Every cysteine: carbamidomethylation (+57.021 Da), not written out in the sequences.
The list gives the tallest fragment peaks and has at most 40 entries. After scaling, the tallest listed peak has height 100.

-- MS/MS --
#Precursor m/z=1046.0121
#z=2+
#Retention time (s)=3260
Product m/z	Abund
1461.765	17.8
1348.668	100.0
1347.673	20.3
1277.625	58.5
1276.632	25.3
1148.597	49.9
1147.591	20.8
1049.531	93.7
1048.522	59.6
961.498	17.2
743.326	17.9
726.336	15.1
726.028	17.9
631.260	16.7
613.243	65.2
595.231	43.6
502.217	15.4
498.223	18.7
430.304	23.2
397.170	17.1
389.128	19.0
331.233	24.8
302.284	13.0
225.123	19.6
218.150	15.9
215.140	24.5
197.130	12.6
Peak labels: y2 +AK (218.150), y3 +L (331.233), y4 +V (430.304), y8 (961.498), y9 +S (1048.522), y10 +V (1147.591), y11 +E (1276.632), y12 +A (1347.673), b6 (631.260), b2-H2O (225.123), b4-H2O (397.170), b5-H2O (498.223), b6-H2O (613.243), b7-H2O (726.336), a2 (215.140), int(GDTD) (389.128)
Likeliest peptide: ELGDTDLAEVSTWDEVLAK
Reliability: almost certain, 99%
Modified residues: none; Calculated monoisotopic mass: 2090.0055 Da; Share of listed intensity explained: 48%; Cleavages seen: 9 of 18; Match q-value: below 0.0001; Measured neutral mass: 2090.010 Da

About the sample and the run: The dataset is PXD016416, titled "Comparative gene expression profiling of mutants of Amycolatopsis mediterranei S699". The material is from Amycolatopsis mediterranei S699. Recorded for this sample: material: cells. The proteins were cleaved with trypsin. The experiment used Q Exactive as its mass spectrometer.